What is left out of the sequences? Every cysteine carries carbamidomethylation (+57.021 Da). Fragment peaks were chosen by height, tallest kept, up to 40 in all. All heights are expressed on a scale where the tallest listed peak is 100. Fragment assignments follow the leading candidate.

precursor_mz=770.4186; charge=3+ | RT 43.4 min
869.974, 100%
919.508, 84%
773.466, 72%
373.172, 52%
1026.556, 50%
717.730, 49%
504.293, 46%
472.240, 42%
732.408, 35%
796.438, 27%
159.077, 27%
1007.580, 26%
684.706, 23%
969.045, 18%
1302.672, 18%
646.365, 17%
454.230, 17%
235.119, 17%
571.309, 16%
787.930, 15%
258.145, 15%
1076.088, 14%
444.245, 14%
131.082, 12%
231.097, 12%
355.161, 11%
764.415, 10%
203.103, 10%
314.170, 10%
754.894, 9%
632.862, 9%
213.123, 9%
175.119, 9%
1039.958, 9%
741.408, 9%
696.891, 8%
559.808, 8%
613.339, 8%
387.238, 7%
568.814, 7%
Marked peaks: 869.97 -> y14^2; 919.51 -> y15^2; 773.47 -> y6; 373.17 -> b4; 1026.56 -> y17^2; 717.73 -> y18^3; 504.29 -> y8^2; 472.24 -> b5; 732.41 -> y12^2; 796.44 -> y13^2; 159.08 -> b2; 1007.58 -> y8; 684.71 -> y17^3; 969.05 -> y16^2; 1302.67 -> b12; 454.23 -> b5-H2O; 235.12 -> int(PH); 571.31 -> b6; 787.93 -> y13-NH3^2; 258.15 -> b3; 1076.09 -> y18^2; 444.25 -> a5; 131.08 -> a2; 355.16 -> b4-H2O; 764.42 -> precursor-H2O^3; 314.17 -> int(VDV); 632.86 -> y10^2; 175.12 -> y1; 741.41 -> y19^3; 696.89 -> y11^2; 559.81 -> y9-H2O^2; 387.24 -> y6^2; 568.81 -> y9^2
Peptide candidates:
1) SAVDVVFQAQKEPHPLQFLR [0.99]
Elemental formula: C106H165N29O29; Monoisotopic mass: 2308.2328 Da; Error: +0.5 ppm; Intensity explained: 92%; Precursor neutral mass: 2308.234 Da

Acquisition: Sample details: run type: standard. Peptides were fragmented with HCD. Origin: chemical peptide synthesis.